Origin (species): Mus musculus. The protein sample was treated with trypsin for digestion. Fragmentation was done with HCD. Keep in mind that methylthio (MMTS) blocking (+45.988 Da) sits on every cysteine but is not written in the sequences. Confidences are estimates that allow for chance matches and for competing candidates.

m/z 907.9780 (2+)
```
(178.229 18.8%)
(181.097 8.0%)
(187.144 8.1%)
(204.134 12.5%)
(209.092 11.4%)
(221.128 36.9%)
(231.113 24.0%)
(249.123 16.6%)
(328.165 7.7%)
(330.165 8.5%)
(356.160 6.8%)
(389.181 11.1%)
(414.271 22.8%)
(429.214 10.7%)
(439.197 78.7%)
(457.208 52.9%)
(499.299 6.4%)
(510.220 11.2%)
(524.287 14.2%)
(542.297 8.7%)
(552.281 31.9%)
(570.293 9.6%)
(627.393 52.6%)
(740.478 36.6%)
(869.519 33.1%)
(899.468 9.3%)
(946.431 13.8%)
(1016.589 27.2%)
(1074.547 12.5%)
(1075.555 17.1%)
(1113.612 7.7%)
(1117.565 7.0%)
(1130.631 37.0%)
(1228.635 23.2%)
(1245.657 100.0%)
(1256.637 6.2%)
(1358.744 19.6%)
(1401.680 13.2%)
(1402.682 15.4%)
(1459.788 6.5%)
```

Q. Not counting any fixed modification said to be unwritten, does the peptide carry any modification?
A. Yes, it has cyclisation to pyroglutamate on the N-terminus.

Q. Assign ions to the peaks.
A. a2 at 181.097 | y2 at 204.134 | b2 at 209.092 | FT-CO internal at 221.128 | FT-H2O internal at 231.113 | FT internal at 249.123 | a3 at 328.165 | TID internal at 330.165 | b3 at 356.160 | y4 at 414.271 | a4 at 429.214 | b4-H2O at 439.197 | b4 at 457.208 | a5 at 542.297 | b5-H2O at 552.281 | b5 at 570.293 | y6 at 627.393 | y7 at 740.478 | y8 at 869.519 | prec-NH3^2 at 899.468 | b8 at 946.431 | y9 at 1016.589 | y10-NH3 at 1113.612 | y10 at 1130.631 | y11-NH3 at 1228.635 | y11 at 1245.657 | y12 at 1358.744 | b12 at 1401.680 | b12+i at 1402.682 | y13 at 1459.788

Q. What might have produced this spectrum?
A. (pyro)-QPFTIDNFEIGRPLGK, probability 0.99

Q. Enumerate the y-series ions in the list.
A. y2, y4, y6, y7, y8, y9, y10, y11, y12 and y13.

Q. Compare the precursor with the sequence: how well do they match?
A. Error +2.8 ppm vs. calculated m/z 907.9754.

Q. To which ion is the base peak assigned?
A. The signal at m/z 1245.657 corresponds to y11, namely the last 11 residues (DNFEIGRPLGK), charge 1+.